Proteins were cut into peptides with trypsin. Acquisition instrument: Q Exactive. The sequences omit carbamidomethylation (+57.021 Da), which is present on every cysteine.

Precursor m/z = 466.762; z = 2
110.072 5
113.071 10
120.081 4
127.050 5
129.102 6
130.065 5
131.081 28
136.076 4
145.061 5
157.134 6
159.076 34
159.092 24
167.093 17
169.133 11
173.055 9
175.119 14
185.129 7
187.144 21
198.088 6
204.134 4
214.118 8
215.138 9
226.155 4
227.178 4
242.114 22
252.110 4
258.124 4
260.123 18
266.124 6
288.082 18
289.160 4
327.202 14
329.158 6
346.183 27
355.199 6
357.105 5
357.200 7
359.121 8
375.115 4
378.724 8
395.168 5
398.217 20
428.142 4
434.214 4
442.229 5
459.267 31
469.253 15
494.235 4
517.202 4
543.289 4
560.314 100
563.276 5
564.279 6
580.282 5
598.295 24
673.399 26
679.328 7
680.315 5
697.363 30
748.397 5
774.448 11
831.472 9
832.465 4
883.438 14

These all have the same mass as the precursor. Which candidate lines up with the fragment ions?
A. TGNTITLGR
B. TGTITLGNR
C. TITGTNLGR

Candidate B: TGTITLGNR. Series b and y, matched ions: 4 for A, 10 for B and 5 for C.

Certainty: very high, 99%
Assigned peaks:
131.081,a2
159.076,b2
175.119,y1
187.144,int. TI-28
215.138,int. TI
242.114,b3-18
260.123,b3
289.160,y2
329.158,y3-17
346.183,y3
355.199,b4-18
378.724,y7-18^2+
459.267,y4
543.289,y5-17
560.314,y5
673.399,y6
774.448,y7
831.472,y8